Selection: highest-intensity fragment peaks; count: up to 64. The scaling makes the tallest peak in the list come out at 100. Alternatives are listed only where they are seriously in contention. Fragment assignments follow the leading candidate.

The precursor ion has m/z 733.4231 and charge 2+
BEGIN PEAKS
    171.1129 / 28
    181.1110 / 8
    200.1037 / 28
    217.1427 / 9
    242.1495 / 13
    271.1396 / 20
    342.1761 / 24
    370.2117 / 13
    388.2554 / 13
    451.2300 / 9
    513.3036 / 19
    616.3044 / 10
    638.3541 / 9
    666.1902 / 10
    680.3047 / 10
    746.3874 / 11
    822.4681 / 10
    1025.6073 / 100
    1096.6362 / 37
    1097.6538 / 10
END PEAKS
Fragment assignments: 388.2554 y4 | 1025.6073 y10 | 513.3036 y10++ | 1096.6362 y11 +A | 171.1129 b2 +VA | 242.1495 b3 +A | 370.2117 b4 +Q | 200.1037 int(AQ) | 271.1396 int(AAQ) | 342.1761 int(AAQA) | 638.3541 int(PEVAQI)
Likeliest peptide: VAAQAPEVAQILAGK (90%)
Modifications: none; Precursor mass error: +1.1 ppm; Protein's organism: Ramazzottius varieornatus; Order not fixed by the main ion series: V1-A2, P6-I11, L12-K15

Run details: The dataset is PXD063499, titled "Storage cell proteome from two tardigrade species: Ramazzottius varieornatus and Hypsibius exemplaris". Species listed for the study: Ramazzottius varieornatus and Hypsibius exemplaris. Recorded for this sample: material: storage cells; treatment: starved 48 h. The digest was prepared with trypsin. Instrument: Orbitrap Exploris 480; fragmentation: HCD.